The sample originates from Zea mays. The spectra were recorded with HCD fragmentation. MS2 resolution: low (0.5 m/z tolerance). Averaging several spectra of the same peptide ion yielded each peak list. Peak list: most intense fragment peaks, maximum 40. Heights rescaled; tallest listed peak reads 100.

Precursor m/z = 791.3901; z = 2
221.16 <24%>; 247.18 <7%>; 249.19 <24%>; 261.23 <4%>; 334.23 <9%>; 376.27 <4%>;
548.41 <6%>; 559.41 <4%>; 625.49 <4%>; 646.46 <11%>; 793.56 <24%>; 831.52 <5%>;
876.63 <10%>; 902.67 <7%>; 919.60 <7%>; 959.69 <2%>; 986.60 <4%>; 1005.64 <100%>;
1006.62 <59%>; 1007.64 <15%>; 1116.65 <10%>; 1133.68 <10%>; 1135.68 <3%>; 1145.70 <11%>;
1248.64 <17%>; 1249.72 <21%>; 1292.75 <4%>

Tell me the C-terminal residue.
The residue is arginine (R).

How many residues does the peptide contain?
13 amino acid residues.

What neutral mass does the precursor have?
1580.766 Da, the result of (m/z minus 1.00728) times 2.

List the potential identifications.
GYLDQPDFVQMLR
Match probability: 0.99

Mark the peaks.
1005.64 y8
1006.62 y8 M+1
221.16 b2
793.56 y6
1248.64 y10
646.46 y5
1145.70 b10-18
1133.68 y9
1116.65 y9-17
334.23 b3
919.60 b8-17
559.41 b5-18
1135.68 a10

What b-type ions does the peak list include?
b2 and b3.

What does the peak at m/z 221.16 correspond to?
Ion b2 is the peak at m/z 221.16: the first 2 residues (GY), charge 1+.